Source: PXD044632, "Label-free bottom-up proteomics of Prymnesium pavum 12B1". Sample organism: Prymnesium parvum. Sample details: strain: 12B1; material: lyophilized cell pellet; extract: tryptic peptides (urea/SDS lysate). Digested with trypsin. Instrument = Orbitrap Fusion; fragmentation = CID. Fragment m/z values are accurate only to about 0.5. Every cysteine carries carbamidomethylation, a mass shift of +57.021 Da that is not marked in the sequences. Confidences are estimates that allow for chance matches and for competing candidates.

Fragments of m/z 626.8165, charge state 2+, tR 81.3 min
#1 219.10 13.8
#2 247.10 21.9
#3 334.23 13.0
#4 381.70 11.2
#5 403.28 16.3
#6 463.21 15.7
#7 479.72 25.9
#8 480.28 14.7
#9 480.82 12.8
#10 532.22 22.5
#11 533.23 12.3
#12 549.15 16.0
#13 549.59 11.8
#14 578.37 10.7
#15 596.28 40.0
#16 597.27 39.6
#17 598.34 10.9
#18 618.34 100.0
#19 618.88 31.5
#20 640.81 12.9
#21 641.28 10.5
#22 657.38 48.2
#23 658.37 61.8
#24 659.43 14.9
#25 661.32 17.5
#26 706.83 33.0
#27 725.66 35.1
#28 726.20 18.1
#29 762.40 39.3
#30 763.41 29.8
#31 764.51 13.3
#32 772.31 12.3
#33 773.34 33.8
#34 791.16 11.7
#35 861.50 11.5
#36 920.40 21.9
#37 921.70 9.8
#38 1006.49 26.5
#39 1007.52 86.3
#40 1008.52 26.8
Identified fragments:
657.38 → y7+
772.31 → y8+ +D
1006.49 → y10+ +SF
247.10 → b2+ +VF
334.23 → b3+ +S
596.28 → b5+ +FD
1007.52 → b10+
463.21 → b4-H2O+
578.37 → b5-H2O+
762.40 → b7-H2O+
219.10 → a2+
1008.52 → b10+ isotope
First choice: VFSFDPSAGVAR (90%)
Modifications: none
Chemical formula: C57H85N15O17
Monoisotopic mass: 1251.6248 Da
Intensity explained: 35%
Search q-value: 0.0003
Order not fixed by the main ion series: V1-F2, P6-V10, A11-R12